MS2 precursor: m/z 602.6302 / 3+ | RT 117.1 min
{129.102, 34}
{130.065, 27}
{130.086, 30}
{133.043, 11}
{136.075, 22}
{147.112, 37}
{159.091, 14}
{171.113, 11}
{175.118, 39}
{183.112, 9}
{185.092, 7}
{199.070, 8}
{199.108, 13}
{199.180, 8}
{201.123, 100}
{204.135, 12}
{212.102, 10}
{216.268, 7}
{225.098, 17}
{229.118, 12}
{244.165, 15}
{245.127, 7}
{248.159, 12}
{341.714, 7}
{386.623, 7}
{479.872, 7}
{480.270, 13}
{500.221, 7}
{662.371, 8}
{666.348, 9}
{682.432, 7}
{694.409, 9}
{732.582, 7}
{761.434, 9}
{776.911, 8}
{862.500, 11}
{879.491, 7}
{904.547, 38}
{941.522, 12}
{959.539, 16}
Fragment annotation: y1 +K (147.112), y2 +T (248.159), y6 (662.371), y7 +V (761.434), y9 +PT (959.539), y9++ (480.270), b2 +DI (229.118), y1-H2O (129.102), y1-NH3 (130.086), y9-H2O (941.522), a2 (201.123), internal-PT-CO (171.113), internal-PT (199.108), imm. C(cam) (133.043), imm. W (159.091)
Matches:
1. DISNC[Carbamidomethyl]WAPTVETAITK [90%]
Molecular formula: C78H124N20O27S
Calculated mass: 1804.8666 Da
Precursor mass error: +1.2 ppm
Backbone bonds with an ion: 6 of 15
Protein match: WD repeat-containing protein 43 (Wdr43, Q6ZQL4)
Organism: Mus musculus
Observed mass: 1804.869 Da

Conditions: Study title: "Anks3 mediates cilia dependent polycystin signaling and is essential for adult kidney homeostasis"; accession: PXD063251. This one is from Mus musculus. Recorded for this sample: strain: Pkd1 flox/flox; Pax8rtTA; TetOCre; material: primary kidney cell culture; extract: anti-Anks3 immunoprecipitate, 75 kDa gel band. The digesting enzyme was trypsin. Measurements were performed with Q Exactive Plus as the instrument.